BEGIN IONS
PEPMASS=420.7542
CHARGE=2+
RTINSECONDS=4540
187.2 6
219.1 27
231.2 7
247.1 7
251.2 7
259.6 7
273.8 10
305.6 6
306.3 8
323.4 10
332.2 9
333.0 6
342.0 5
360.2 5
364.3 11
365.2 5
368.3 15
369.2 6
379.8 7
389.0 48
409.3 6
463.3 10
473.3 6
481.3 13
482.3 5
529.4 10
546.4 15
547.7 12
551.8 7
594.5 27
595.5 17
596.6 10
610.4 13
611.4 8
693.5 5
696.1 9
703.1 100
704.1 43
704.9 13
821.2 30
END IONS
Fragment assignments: y2 = 231.2; y3 = 368.3; y4 = 481.3; y5 = 594.5; y6 = 693.5; b2 = 247.1; b3 = 360.2; b4 = 473.3; b5 = 610.4; y4-H2O = 463.3; a2 = 219.1; a3 = 332.2; y4 iso1 = 482.3
Best candidate: M[Oxidation]VLLHVL (prob. 0.99)
Mods: oxidation on M1
Theoretical neutral mass: 839.4939 Da
Precursor mass error: -0.1 ppm
Cleavages seen: 5 of 6
Protein: Nucleolar protein 56 (NOP56, O00567)
Residues: 1-7
Peptide ends: one end was not made by the enzyme

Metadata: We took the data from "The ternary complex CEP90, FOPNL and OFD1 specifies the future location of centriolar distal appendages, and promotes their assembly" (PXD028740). Sample organism: Homo sapiens. The sample: strain: HEK293 Flp-In T-REx; material: centrosome-nucleus complexes; extract: streptavidin pull-down (BioID). The enzyme used for digestion was trypsin. Tandem mass spectra were obtained on Orbitrap Fusion by means of CID fragmentation. Low-resolution MS/MS; allow 0.5 m/z on fragment masses.